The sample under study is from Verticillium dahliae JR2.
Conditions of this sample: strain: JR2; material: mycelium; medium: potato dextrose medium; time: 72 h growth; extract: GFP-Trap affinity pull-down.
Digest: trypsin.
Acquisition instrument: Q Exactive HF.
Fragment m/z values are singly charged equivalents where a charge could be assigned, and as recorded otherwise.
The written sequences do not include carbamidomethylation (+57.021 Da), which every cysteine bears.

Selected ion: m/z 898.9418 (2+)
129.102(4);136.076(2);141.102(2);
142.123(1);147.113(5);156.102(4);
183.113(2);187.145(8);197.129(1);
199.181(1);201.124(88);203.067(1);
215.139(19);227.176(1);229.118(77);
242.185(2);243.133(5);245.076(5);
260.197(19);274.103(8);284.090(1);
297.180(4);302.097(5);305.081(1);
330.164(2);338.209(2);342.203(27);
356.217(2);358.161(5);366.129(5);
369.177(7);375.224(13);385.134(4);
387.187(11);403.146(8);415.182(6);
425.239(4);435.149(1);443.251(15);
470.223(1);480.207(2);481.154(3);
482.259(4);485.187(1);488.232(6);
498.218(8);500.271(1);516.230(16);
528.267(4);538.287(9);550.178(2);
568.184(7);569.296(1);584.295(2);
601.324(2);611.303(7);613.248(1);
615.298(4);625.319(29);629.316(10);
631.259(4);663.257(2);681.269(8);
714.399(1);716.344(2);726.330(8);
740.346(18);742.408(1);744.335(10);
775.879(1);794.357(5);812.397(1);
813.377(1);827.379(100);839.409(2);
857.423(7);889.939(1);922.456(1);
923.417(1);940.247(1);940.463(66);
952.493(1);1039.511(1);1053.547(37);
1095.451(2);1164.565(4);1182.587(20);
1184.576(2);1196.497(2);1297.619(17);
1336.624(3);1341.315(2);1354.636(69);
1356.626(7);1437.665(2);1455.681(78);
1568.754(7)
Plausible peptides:
- DILTGDELISDSYDLK: secure
Molecular formula: C78H125N17O31
Calculated monoisotopic mass: 1795.8727 Da
Error: -2.1 ppm
Intensity explained: 86%
Backbone bonds with an ion: 14 of 15
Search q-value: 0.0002
Protein match: Translationally-controlled tumor protein homolog (BJF96_g3168, A0A2J8C9B1)
Residues: 6-21
Organism: Verticillium dahliae
Precursor neutral mass: 1795.869 Da
Marked peaks: y1-H2O 129.102; imm. Y 136.076; y1 147.113; internal LT-CO 187.145; internal LT-H2O 197.129; internal IL-CO 199.181; a2 201.124; internal SD 203.067; internal LT 215.139; internal IL 227.176; b2 229.118; y2-H2O 242.185; internal EL 243.133; internal DE 245.076; y2 260.197; internal TGD 274.103; internal GDE-H2O 284.090; internal GDE 302.097; internal ELI-H2O 338.209; b3 342.203; internal ELI 356.217; internal DEL 358.161; internal DSY 366.129; y3 375.224; internal LTGD 387.187; internal TGDE 403.146; internal GDEL 415.182; b4-H2O 425.239; b4 443.251; internal DSYD 481.154; b5-H2O 482.259; b5 500.271; y4 538.287; b6 615.298; y5 625.319; a7 716.344; b7-H2O 726.330; y6 740.346; b7 744.335; y14-H2O 2+ 775.879; y7 827.379; b8-H2O 839.409; b8 857.423; precursor-H2O 2+ 889.939; y8-H2O 922.456; y8 940.463; b9-H2O 952.493; y9 1053.547; y10 1182.587; y11 1297.619; y12-H2O 1336.624; y12 1354.636; y13-H2O 1437.665; y13 1455.681; y14 1568.754